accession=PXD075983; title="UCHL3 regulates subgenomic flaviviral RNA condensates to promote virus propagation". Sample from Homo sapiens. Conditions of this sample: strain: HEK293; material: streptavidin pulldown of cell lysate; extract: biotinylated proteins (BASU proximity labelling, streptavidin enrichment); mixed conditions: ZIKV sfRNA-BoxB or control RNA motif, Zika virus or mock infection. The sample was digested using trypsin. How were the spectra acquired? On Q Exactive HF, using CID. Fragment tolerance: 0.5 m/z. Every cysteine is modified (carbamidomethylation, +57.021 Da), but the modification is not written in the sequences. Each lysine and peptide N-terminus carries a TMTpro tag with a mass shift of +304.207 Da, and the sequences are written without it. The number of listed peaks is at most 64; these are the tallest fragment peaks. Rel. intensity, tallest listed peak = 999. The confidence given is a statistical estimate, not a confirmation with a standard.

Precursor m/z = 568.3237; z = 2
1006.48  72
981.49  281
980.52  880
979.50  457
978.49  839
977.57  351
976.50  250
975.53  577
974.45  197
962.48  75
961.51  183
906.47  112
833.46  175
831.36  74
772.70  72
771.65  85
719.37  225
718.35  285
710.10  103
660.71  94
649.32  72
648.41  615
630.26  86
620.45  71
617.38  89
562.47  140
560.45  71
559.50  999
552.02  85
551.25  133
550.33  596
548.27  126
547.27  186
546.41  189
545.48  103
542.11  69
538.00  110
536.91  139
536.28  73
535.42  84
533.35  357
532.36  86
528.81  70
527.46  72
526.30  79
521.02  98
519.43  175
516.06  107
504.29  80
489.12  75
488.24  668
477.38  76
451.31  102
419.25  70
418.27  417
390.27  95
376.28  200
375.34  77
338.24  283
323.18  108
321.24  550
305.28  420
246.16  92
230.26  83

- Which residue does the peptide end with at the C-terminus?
  The residue is arginine (R).

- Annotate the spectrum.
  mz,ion
488.24,y4
617.38,y5
718.35,y6
418.27,b1
519.43,b2
648.41,b3
833.46,b5
961.51,b6
390.27,a1
620.45,a3
559.50,parent-H2O++
419.25,b1 isotope
489.12,y4 isotope
649.32,b3 isotope
962.48,b6 isotope

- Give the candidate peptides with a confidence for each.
  LTEANQR (prob. 0.99)

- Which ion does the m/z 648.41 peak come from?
  The signal at m/z 648.41 corresponds to b3, namely the first 3 residues (LTE), charge 1+.

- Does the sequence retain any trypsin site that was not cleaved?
  No site was missed.

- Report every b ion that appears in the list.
  b1, b2, b3, b5 and b6.

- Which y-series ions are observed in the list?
  y4, y5 and y6.